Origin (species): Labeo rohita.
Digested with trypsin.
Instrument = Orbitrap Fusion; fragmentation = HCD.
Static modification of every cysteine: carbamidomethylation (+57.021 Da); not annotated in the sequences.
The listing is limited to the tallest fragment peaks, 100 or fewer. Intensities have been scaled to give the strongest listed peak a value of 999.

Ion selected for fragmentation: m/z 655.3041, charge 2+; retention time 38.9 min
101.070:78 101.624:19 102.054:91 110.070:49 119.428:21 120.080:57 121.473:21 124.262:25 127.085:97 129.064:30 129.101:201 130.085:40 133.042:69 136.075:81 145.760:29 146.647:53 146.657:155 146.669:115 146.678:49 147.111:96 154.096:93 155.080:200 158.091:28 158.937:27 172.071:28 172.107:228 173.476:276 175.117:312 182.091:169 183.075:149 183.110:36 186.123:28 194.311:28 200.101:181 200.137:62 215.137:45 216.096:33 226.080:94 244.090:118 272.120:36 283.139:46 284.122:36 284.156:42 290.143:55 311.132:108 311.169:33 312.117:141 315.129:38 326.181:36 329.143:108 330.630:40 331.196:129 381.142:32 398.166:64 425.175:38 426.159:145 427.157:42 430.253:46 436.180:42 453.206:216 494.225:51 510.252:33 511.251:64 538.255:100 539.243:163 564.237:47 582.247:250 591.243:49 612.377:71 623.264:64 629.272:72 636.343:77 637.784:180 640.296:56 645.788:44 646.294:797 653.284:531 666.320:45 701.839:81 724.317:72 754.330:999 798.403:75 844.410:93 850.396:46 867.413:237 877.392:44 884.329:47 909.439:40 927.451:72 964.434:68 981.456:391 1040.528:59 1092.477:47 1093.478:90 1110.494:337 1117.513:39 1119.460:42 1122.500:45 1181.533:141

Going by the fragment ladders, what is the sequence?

The precursor has m/z 655.3041 and charge 2+, which gives a neutral mass of 1308.594 Da.

y series | from C-terminus | start H2O + H+ (19.018):
y1 175.117: +156.099 = R
y2 290.143: +115.026 = D
y3 453.206: +163.063 = Y
y4 582.247: +129.041 = E
y5 653.284: +71.037 = A
y6 754.330: +101.046 = T
y7 867.413: +113.083 = L/I
y8 981.456: +114.043 = N
y9 1110.494: +129.038 = E
y10 1181.533: +71.039 = A
From the final y ion to the whole peptide (MH+): 128.07 = Q

Stepping through the b ions from the N-terminus, beginning from a proton (1.007):
b2 200.101: +199.094 = maybe A + Q; order not shown
b3 329.143: +129.042 = E

The matched peptide reads QAENLTAEYDR and has a calculated mass of 1308.595 Da. These steps cannot tell L from I.

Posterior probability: 99%
Assigned peaks:
mz,ion
101.070,a(1)
102.054,immonium E
136.075,immonium Y
158.091,y(1)-NH3
172.107,a(2)
175.117,y(1)
182.091,b(2)-H2O
183.075,b(2)-NH3
200.101,b(2)
215.137,int. LT
216.096,int. EN-CO
226.080,int. EN-H2O
244.090,int. EN
290.143,y(2)
311.132,b(3)-H2O
312.117,b(3)-NH3
315.129,int. AEN
329.143,b(3)
425.175,b(4)-H2O
426.159,b(4)-NH3
436.180,y(3)-NH3
453.206,y(3)
538.255,b(5)-H2O
539.243,b(5)-NH3
564.237,y(4)-H2O
582.247,y(4)
646.294,p-H2O++
653.284,y(5)
754.330,y(6)
867.413,y(7)
964.434,y(8)-NH3
981.456,y(8)
1092.477,y(9)-H2O
1093.478,y(9)-NH3
1110.494,y(9)
1181.533,y(10)